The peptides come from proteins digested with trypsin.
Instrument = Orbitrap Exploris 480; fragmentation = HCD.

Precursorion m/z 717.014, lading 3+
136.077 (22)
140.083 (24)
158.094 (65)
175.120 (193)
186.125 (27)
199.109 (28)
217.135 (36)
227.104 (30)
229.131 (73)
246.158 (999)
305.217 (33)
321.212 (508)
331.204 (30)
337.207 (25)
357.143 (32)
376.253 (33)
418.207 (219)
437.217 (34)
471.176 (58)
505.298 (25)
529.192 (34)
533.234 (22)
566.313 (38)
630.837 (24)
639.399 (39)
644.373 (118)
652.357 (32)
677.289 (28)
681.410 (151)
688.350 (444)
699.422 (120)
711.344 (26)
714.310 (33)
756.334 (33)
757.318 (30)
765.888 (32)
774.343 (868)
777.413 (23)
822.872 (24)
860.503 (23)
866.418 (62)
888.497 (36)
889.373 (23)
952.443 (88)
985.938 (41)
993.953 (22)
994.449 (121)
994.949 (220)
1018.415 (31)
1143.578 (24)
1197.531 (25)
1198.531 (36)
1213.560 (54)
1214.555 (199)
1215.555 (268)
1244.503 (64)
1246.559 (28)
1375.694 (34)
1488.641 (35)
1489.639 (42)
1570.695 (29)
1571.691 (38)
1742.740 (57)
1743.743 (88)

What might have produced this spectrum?
1. (+304.21)-AERPFPEEDPGSDGDAR (0.99)

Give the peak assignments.
175.12 (y_1), 246.16 (y_2), 418.21 (y_4), 533.23 (y_5), 677.29 (y_7), 774.34 (y_8), 889.37 (y_9), 1018.42 (y_10), 1244.50 (y_12), 1488.64 (y_14), 822.87 (y_15^2+), 376.25 (b_1), 505.30 (b_2), 331.20 (b_3^2+), 566.31 (b_7^2+), 630.84 (b_8^2+), 1375.69 (b_9), 688.35 (b_9^2+), 866.42 (b_13^2+), 952.44 (b_15^2+), 158.09 (y_1-NH3), 229.13 (y_2-NH3), 756.33 (y_8-H2O), 757.32 (y_8-NH3), 644.37 (b_3-NH3), 888.50 (b_5-NH3), 711.34 (parent-NH3^3+), 199.11 (PE-CO internal), 227.10 (PE internal), 357.14 (DPGS internal), 471.18 (PEED internal), 529.19 (PGSDGD internal), 305.22 (intact tag), 1489.64 (y_14 isotope)